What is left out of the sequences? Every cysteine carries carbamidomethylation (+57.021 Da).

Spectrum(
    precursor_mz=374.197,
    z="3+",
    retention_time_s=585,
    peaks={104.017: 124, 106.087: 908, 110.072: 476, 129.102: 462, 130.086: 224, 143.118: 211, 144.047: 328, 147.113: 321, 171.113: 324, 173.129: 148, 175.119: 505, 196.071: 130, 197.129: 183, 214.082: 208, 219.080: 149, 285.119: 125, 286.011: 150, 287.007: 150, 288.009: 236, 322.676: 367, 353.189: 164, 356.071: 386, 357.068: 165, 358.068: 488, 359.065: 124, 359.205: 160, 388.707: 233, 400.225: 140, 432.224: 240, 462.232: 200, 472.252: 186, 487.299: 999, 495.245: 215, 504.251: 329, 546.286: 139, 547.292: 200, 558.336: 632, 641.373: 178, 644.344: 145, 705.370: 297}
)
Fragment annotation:
ion	m/z
y(1) +K	147.113
y(4) +PSR	487.299
y(5) +A	558.336
y(6) +M[Oxidation]	705.370
y(6)++	353.189
y(7)++ +A	388.707
y(8)++ +S	432.224
y(10)++ +GS	504.251
b(2) +LG	171.113
y(1)-H2O	129.102
y(1)-NH3	130.086
y(6)-CH4SO	641.373
y(8)-CH4SO++	400.225
y(10)-CH4SO++	472.252
y(10)-H2O++	495.245
a(2)	143.118
Peptide: LGSSAM[Oxidation]APSRK [confident]
Neutral mass: 1119.569 Da

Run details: The biological material was derived from Homo sapiens. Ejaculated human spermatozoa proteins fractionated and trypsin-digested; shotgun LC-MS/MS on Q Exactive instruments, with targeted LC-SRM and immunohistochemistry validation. Conditions of this sample: material: ejaculated spermatozoa. Fragmented using HCD.